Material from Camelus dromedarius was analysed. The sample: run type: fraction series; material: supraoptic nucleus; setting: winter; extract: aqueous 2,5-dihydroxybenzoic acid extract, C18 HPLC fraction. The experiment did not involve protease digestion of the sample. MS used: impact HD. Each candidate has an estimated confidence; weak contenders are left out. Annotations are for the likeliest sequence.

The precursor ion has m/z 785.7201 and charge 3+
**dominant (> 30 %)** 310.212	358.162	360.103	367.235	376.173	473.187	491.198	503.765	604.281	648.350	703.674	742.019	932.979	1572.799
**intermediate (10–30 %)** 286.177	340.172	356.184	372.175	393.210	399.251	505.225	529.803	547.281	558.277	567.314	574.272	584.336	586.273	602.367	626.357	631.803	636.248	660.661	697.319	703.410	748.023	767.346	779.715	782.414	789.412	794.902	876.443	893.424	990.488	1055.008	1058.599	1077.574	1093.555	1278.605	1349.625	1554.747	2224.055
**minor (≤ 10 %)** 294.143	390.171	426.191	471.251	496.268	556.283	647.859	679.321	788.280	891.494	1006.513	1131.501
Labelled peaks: y3 +EDL (376.173), y4 +D (491.198), y5 +L (604.281), y6 +Y (767.346), y10++ (631.803), y11 +S (1349.625), y20+++ (748.023), b3 +LPV (310.212), b4 +G (367.235), b9 (891.494), b10 +D (1006.513), b10++ (503.765), b11 +S (1093.555), b11++ (547.281), b15++ (794.902), b16++ +Y (876.443), b17++ +L (932.979), b18++ +D (990.488), b19++ +E (1055.008), b20 +D (2224.055), y3-H2O (358.162), y4-H2O (473.187), y5-H2O (586.273), y9-H2O++ (574.272), prec-H2O+++ (779.715), internal DED (360.103)
Leading candidate: LPVGPPKSDDSPNRQYLDEDL (near certain)
Elemental formula: C102H159N27O37
Mass error: -0.2 ppm
Share of listed intensity explained: 55%
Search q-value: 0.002
Source protein: Secretogranin-2 (Cadr_000007419, A0A5N4E709)
Protein positions: 571-591
Organism: Camelus dromedarius
Observed mass: 2354.138 Da
Order not shown by the fragments: P2-V3, P5-D9, P12-Q15